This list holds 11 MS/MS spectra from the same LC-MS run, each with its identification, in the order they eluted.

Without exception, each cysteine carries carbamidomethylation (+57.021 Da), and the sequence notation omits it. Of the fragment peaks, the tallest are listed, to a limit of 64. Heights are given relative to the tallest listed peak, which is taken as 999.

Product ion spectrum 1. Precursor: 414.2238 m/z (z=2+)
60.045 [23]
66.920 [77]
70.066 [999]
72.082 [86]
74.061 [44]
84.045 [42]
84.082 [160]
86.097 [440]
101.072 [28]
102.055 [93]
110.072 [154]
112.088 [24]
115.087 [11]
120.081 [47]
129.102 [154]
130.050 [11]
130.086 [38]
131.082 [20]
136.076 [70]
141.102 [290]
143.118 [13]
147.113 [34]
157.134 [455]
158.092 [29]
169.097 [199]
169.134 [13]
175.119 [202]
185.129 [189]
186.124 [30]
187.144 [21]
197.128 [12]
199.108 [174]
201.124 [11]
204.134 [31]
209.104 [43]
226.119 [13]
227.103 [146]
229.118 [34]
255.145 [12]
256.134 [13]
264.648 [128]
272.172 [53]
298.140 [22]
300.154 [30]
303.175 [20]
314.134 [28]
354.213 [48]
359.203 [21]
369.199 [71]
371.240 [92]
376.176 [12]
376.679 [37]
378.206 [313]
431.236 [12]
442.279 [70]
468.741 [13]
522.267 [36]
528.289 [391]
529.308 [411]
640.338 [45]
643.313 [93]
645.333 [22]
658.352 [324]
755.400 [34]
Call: ALDPQQR (confidence 0.85)
PTMs: none
Protein's organism: Myxococcus xanthus
Observed mass: 826.433 Da
Peak labels:
Imm-P: 70.066
a2+: 157.134
Imm-L/I: 86.097
y4+: 528.289
y1+: 175.119
b2+: 185.129
y4++: 264.648
y5+: 643.313
Imm-Q-NH3: 84.045
LD internal: 229.118
b3+: 300.154
y1-NH3+: 158.092
Imm-Q: 101.072
Imm-R-NH3: 112.088
y2+: 303.175
y4-NH3++: 256.134
PQ internal: 226.119
y3+: 431.236
LD-CO internal: 201.124
Probable co-eluting peptide: APESAPVR, 2+, precursor 413.72. Ions: b2+ 169.097, b3+ 298.140, y3+ 371.240, y4+ 442.279, y5+ 529.308, y6+ 658.352, y7+ 755.400

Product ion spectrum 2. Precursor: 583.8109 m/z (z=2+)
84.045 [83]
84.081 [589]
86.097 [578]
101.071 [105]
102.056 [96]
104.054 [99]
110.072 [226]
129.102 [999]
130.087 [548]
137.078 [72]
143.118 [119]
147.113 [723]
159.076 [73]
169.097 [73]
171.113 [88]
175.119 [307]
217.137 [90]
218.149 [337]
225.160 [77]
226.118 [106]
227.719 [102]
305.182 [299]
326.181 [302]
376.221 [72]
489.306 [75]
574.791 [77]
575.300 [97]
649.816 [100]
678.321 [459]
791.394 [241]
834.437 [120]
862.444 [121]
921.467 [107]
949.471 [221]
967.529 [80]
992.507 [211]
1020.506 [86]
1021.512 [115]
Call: RYTQELASAK (confidence 0.99)
PTMs: none
Protein's organism: Myxococcus xanthus
Observed mass: 1165.607 Da
Peak labels:
y1-H2O+: 129.102
y1+: 147.113
Imm-K-NH3: 84.081
Imm-L/I: 86.097
y1-NH3+: 130.087
b5+: 678.321
y2+: 218.149
y3+: 305.182
b6+: 791.394
b8+: 949.471
y9-H2O+: 992.507
b7+: 862.444
Imm-Q: 101.071
prec-NH3++: 575.300
Imm-E: 102.056
b9+: 1020.506
Imm-E-H2O: 84.045
y5+: 489.306
AS internal: 159.076
y4+: 376.221

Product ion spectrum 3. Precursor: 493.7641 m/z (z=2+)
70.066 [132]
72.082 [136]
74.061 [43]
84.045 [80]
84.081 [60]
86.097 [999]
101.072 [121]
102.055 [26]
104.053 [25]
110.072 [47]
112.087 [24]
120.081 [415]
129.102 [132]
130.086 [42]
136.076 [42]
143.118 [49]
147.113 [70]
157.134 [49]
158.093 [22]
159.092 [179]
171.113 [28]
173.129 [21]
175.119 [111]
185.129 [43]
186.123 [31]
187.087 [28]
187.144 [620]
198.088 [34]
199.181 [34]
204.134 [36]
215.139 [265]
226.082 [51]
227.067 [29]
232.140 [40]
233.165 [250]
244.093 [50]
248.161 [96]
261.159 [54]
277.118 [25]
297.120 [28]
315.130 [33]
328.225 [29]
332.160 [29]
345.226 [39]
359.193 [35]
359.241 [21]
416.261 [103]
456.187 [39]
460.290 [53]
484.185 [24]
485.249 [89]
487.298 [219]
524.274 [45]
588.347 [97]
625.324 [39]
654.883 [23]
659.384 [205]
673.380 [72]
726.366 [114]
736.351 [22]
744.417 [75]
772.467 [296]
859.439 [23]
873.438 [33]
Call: LFTTFETK (confidence 0.99)
PTMs: none
Protein's organism: Myxococcus xanthus
Observed mass: 985.514 Da
Peak labels:
Imm-L/I: 86.097
Imm-F: 120.081
a2+: 233.165
y1-H2O+: 129.102
y6+: 726.366
y2+: 248.161
prec-NH3++: 485.249
Imm-E-H2O: 84.045
y1+: 147.113
Imm-K-NH3: 84.081
b2+: 261.159
y4+: 524.274
Imm-T: 74.061
y1-NH3+: 130.086
y5+: 625.324
y3-H2O+: 359.193
y7+: 873.438
Imm-E: 102.055
Probable co-eluting peptide: TLLAQTLAR, 2+, precursor 493.80. Ions: y1+ 175.119, b2+ 215.139, b3+ 328.225, y3+ 359.241, y4+ 460.290, y5+ 588.347, y6+ 659.384, y7+ 772.467

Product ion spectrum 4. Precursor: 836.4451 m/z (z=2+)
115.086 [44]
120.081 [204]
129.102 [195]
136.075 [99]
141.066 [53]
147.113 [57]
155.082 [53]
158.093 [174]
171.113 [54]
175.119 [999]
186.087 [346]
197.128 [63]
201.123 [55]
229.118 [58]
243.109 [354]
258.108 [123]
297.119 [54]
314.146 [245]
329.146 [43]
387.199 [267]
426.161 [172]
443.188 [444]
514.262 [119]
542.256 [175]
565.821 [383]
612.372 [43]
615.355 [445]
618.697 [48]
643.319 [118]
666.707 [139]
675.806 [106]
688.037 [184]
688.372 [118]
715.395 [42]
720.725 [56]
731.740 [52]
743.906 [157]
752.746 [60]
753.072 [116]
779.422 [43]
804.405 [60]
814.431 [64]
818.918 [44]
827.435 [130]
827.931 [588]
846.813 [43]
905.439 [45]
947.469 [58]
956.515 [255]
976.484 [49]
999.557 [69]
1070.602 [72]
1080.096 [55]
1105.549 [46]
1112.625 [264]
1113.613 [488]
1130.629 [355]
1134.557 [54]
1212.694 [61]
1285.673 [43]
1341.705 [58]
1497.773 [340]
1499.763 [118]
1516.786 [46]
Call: NAGAEVPYTILRPDR (confidence 0.99)
PTMs: none
Protein's organism: Myxococcus xanthus
Observed mass: 1670.876 Da
Peak labels:
y1+: 175.119
prec-NH3++: 827.931
y9-NH3+: 1113.613
y10++: 615.355
b5+: 443.188
y9++: 565.821
y9+: 1130.629
b3+: 243.109
b2+: 186.087
b14+: 1497.773
y3+: 387.199
y9-H2O+: 1112.625
b4+: 314.146
b6+: 542.256
a2+: 158.093
b5-NH3+: 426.161
y13++: 743.906
prec-H2O++: 827.435
GAE internal: 258.108
a6+: 514.262
Imm-Y: 136.075
VP internal: 197.128
y11-NH3+: 1341.705
EV internal: 229.118
EV-CO internal: 201.123
b4-NH3+: 297.119
AGAE internal: 329.146
y14++: 779.422
y12++: 715.395

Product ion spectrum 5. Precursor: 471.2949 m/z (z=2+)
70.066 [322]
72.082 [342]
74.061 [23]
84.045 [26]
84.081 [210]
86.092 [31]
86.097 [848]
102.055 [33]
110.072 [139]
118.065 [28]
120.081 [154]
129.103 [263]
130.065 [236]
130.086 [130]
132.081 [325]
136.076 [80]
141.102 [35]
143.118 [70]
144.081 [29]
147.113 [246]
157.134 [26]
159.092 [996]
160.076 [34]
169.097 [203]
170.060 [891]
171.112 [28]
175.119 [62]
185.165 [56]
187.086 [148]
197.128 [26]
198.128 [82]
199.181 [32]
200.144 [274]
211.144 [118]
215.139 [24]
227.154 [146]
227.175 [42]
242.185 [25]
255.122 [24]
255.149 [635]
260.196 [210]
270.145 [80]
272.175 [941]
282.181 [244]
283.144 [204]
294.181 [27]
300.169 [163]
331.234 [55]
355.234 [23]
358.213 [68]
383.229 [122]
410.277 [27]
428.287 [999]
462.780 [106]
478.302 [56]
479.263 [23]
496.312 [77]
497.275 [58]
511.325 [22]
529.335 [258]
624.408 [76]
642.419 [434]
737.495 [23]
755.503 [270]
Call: WLLTPALK (confidence 0.99)
PTMs: none
Protein's organism: Myxococcus xanthus
Observed mass: 940.575 Da
Peak labels:
y4+: 428.287
Imm-W: 159.092
a2+: 272.175
Imm-L/I: 86.097
y6+: 642.419
Imm-P: 70.066
y7+: 755.503
y1-H2O+: 129.103
y5+: 529.335
y1+: 147.113
PAL internal: 282.181
Imm-K-NH3: 84.081
y2+: 260.196
PA internal: 169.097
b2+: 300.169
y1-NH3+: 130.086
LTPA internal: 383.229
prec-NH3++: 462.780
TPA internal: 270.145
y6-H2O+: 624.408
y3+: 331.234
LL internal: 227.175
PA-CO internal: 141.102
LL-CO internal: 199.181
y4-H2O+: 410.277
LT-H2O internal: 197.128
y2-H2O+: 242.185
LT internal: 215.139
y7-H2O+: 737.495
Imm-T: 74.061
y5-H2O+: 511.325

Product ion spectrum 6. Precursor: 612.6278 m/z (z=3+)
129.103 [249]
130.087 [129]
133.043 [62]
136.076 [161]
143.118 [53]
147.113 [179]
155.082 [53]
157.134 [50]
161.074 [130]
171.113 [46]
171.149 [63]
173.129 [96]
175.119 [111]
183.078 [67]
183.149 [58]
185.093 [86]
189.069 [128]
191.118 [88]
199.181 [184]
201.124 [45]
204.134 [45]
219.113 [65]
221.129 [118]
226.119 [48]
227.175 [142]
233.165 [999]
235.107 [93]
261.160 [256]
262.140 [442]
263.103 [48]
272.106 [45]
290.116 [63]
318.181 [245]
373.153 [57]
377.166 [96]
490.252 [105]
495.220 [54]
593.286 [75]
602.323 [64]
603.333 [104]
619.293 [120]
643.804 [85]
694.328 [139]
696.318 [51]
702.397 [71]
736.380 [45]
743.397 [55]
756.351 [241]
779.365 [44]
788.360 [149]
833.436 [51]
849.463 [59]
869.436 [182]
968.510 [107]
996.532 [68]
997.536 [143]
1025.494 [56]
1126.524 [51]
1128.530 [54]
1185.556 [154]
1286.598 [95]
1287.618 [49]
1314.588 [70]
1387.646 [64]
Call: FDYFVAGLGTGGTMSGAGK (confidence 0.90)
PTMs: none
Protein's organism: Myxococcus xanthus
Observed mass: 1834.862 Da
Peak labels:
y1-H2O+: 129.103
y1+: 147.113
Imm-Y: 136.076
b12+: 1185.556
y1-NH3+: 130.087
b13+: 1286.598
a2+: 235.107
b11+: 1128.530
b2+: 263.103
y2+: 204.134

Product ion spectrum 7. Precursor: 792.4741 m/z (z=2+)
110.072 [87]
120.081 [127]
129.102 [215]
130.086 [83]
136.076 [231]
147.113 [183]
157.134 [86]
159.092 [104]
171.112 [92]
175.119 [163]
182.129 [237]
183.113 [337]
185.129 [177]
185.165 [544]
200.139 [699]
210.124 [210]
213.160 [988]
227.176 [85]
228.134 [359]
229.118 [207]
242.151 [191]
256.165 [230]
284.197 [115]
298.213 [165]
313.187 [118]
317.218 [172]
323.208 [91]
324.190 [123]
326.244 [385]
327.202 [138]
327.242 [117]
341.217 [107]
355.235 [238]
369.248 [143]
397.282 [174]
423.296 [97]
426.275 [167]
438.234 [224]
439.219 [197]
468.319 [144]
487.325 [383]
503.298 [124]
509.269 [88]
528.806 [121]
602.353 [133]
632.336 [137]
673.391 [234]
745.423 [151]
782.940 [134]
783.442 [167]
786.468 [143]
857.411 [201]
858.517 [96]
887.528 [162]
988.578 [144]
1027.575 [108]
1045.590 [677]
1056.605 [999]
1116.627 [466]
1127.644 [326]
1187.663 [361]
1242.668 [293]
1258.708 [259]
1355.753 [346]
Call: VLLAAAGTTIADGIAVK (confidence 0.99)
PTMs: none
Protein's organism: Myxococcus xanthus
Observed mass: 1582.934 Da
Peak labels:
b2+: 213.160
y11+: 1045.590
a2+: 185.165
y12+: 1116.627
b3+: 326.244
y5+: 487.325
y13+: 1187.663
y14+: 1258.708
y7+: 673.391
LAA internal: 256.165
y1-H2O+: 129.102
GIA internal: 242.151
y1+: 147.113
b4+: 397.282
y3+: 317.218
LLA internal: 298.213
y9+: 887.528
b5+: 468.319
y10+: 988.578
LLAA internal: 369.248
y8+: 786.468
LAAA internal: 327.202
y6+: 602.353
IAV internal: 284.197
y11-H2O+: 1027.575
y1-NH3+: 130.086
Probable co-eluting peptide: QVLDAPTLLELQSR, 2+, precursor 791.94. Ions: y1+ 175.119, b2+ 228.134, b3+ 341.217, y4+ 503.298, y5+ 632.336, y6+ 745.423, y9+ 1056.605, y10+ 1127.644, y11+ 1242.668, y12+ 1355.753

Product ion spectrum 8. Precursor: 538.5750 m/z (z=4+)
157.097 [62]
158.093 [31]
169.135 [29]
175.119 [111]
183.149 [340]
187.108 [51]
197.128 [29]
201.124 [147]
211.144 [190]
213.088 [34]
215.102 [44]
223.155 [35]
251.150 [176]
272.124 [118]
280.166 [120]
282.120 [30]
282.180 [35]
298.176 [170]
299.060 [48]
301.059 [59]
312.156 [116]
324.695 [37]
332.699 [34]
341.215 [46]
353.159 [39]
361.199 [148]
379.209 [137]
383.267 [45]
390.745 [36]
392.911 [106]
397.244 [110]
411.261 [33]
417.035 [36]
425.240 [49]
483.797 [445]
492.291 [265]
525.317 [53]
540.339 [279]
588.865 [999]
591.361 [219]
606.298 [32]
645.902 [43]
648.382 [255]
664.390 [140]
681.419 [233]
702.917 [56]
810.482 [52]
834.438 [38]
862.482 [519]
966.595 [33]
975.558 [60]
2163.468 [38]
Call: HLQIVGVDIPLSVVPVRPGR (confidence 0.99)
PTMs: none
Protein's organism: Myxococcus xanthus
Observed mass: 2150.271 Da
Peak labels:
y11++: 588.865
b8+: 862.482
y9++: 483.797
IP-CO internal: 183.149
y10++: 540.339
b4+: 492.291
b6+: 648.382
y6+: 681.419
b5+: 591.361
IP internal: 211.144
b2+: 251.150
PLS internal: 298.176
b3-H2O+: 361.199
LS internal: 201.124
y6-NH3+: 664.390
b3+: 379.209
PLS-H2O internal: 280.166
GVD internal: 272.124
y1+: 175.119
PLSV internal: 397.244
y11+++: 392.911
VG internal: 157.097
b9+: 975.558
y13++: 702.917
SV internal: 187.108
VDIP internal: 425.240
y6++: 341.215
VD internal: 215.102
b6++: 324.695
y7++: 390.745
a2+: 223.155
y6-NH3++: 332.699
y9+: 966.595
IPLS internal: 411.261
y1-NH3+: 158.093
VP-CO internal: 169.135
VP internal: 197.128

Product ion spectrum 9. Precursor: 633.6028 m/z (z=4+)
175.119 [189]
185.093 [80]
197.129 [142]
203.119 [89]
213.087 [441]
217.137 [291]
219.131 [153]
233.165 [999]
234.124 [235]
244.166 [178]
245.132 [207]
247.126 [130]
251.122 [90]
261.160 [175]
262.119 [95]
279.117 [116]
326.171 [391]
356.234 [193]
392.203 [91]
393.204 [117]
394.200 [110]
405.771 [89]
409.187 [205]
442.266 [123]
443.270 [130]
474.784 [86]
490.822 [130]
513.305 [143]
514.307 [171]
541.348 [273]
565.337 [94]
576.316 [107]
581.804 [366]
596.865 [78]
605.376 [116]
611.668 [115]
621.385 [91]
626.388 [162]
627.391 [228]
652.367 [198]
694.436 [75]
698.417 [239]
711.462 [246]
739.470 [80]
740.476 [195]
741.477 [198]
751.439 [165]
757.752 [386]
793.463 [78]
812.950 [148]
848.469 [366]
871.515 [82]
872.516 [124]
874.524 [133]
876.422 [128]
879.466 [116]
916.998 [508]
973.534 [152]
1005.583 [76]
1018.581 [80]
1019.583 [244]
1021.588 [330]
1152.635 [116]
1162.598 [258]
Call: FIPDIIHANDWQTGLVPVALRR (confidence 0.99)
PTMs: none
Protein's organism: Myxococcus xanthus
Observed mass: 2530.382 Da
Peak labels:
a2+: 233.165
y16++: 916.998
PD internal: 213.087
IPD internal: 326.171
y20+++: 757.752
y15++: 848.469
y10++: 541.348
y6+: 711.462
y12++: 698.417
y6++: 356.234
y1+: 175.119
b2+: 261.160
y17++: 973.534
y14++: 812.950
VP internal: 197.129
y9++: 490.822
y11++: 605.376
y16+++: 611.668
PDIIH internal: 576.316
y7++: 405.771
PD-CO internal: 185.093
y11-NH3++: 596.865
y6-NH3+: 694.436

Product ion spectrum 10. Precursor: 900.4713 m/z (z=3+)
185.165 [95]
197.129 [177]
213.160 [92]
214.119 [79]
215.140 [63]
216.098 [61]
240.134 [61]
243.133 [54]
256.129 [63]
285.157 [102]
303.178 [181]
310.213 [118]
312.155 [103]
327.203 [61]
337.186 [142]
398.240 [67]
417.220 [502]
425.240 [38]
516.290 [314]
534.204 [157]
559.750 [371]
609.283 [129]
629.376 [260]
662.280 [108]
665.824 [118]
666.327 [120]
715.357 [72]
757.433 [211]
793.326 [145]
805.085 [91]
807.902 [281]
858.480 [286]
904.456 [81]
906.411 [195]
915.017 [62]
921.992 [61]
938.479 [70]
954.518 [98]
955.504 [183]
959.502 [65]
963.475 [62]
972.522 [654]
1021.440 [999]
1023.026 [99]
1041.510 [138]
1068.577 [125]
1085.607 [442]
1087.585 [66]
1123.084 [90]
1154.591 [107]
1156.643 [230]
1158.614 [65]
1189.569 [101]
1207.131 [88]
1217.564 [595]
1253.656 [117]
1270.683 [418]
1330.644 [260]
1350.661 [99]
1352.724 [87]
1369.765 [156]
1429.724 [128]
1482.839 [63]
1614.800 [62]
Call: RDENFMLDPVLVNALNTQLVNQR (confidence 0.99)
PTMs: none
Protein's organism: Myxococcus xanthus
Observed mass: 2698.392 Da
Peak labels:
b8+: 1021.440
y8+: 972.522
b10+: 1217.564
y3+: 417.220
y9+: 1085.607
y11+: 1270.683
b9++: 559.750
y4+: 516.290
y7+: 858.480
b14++: 807.902
b11+: 1330.644
y5+: 629.376
y10+: 1156.643
y6+: 757.433
b7+: 906.411
y8-NH3+: 955.504
y2+: 303.178
PV internal: 197.129
y12+: 1369.765
b6+: 793.326
b10++: 609.283
b12+: 1429.724
y9-NH3+: 1068.577
b11++ 13C: 666.327
b11++: 665.824
PVL internal: 310.213
y11-NH3+: 1253.656
DPV internal: 312.155
VNA internal: 285.157
a10+: 1189.569
y8-H2O+: 954.518
VL-CO internal: 185.165
VL internal: 213.160
y12-NH3+: 1352.724
VN internal: 214.119
b12++: 715.357
LVNA internal: 398.240
y13+: 1482.839
b14+: 1614.800
b17-NH3++: 963.475
NT internal: 216.098
LVN internal: 327.203
LDPV internal: 425.240

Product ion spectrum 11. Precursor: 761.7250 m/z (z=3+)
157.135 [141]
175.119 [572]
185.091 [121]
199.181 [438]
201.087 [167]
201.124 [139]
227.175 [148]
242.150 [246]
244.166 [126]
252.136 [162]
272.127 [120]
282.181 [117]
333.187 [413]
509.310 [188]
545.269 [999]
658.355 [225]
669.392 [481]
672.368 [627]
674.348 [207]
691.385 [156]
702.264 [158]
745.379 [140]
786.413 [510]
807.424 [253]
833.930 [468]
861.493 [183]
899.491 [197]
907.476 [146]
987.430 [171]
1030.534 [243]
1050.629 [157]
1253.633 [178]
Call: EAFPPGLVLDDVMLQLPDGTR (confidence 0.90)
PTMs: none
Protein's organism: Myxococcus xanthus
Observed mass: 2282.153 Da
Peak labels:
y5+: 545.269
y1+: 175.119
y7+: 786.413
y3+: 333.187
LQ internal: 242.150
y9+: 1030.534
y6+: 658.355
y8+: 899.491
b12+: 1253.633
b2+: 201.087
PPG internal: 252.136

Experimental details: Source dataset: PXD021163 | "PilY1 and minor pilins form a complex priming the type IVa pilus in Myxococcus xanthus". The material is from Myxococcus xanthus DK 1622. Sample conditions: strain: DK1622 derivative. Enzyme: trypsin. These spectra were measured on Q Exactive.